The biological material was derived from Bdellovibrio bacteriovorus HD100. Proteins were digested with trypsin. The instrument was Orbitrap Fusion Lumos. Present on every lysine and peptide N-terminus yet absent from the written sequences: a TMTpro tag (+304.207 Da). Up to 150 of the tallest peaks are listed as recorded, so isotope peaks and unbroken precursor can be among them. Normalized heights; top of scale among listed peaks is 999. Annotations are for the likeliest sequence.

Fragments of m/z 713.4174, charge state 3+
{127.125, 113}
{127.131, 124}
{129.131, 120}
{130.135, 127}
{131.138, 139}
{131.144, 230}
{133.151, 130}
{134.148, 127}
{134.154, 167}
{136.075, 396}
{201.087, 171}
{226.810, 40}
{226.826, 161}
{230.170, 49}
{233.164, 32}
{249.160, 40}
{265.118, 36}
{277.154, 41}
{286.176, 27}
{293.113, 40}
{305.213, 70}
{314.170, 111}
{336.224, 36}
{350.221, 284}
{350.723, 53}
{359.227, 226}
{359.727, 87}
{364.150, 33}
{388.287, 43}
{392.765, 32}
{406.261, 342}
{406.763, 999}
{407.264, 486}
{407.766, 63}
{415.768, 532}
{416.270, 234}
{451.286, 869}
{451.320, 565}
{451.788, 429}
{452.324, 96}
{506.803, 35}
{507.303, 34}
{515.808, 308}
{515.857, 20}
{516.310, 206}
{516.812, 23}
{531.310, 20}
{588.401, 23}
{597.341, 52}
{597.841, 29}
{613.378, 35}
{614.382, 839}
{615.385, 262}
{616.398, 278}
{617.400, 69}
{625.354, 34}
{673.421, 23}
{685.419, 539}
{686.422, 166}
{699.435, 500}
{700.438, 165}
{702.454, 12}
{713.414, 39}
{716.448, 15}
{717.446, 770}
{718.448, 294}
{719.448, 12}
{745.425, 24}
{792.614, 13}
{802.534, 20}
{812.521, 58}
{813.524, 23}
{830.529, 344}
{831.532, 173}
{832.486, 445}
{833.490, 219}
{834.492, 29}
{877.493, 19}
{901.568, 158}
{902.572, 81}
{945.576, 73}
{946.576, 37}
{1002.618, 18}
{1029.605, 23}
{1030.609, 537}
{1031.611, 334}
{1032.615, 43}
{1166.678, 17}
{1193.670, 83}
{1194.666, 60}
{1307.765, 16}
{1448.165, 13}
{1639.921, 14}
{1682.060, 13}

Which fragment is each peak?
{"451.320": "y1", "614.382": "y2", "685.419": "y3", "832.486": "y4", "945.576": "y5", "406.261": "b1", "616.398": "b3", "717.446": "b4", "830.529": "b5", "901.568": "b6", "1030.609": "b7", "1193.670": "b8", "699.435": "b4-H2O", "812.521": "b5-H2O", "588.401": "a3", "802.534": "a5", "1002.618": "a7", "713.414": "parent+++", "201.087": "int(AE)", "249.160": "int(YL-CO)", "265.118": "int(EY-CO)", "277.154": "int(YL)", "286.176": "int(TLA)", "293.113": "int(EY)", "314.170": "int(LAE)", "364.150": "int(AEY)", "625.354": "int(PLTLAE)", "136.075": "Imm-Y", "305.213": "whole tag", "127.125": "tag reporter", "127.131": "tag reporter", "129.131": "tag reporter", "130.135": "tag reporter", "131.138": "tag reporter", "131.144": "tag reporter", "133.151": "tag reporter", "134.148": "tag reporter", "134.154": "tag reporter", "452.324": "y1 13C", "615.385": "y2 13C", "617.400": "b3 13C", "686.422": "y3 13C", "700.438": "b4-H2O 13C", "718.448": "b4 13C", "719.448": "b4 13C2", "813.524": "b5-H2O 13C", "831.532": "b5 13C", "833.490": "y4 13C", "834.492": "y4 13C2", "902.572": "b6 13C", "946.576": "y5 13C", "1031.611": "b7 13C", "1032.615": "b7 13C2", "1194.666": "b8 13C"}

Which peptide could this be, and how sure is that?
* TPLTLAEYLFAYK	0.99

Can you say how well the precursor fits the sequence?
Theoretical m/z 713.4180; mass error -0.8 ppm.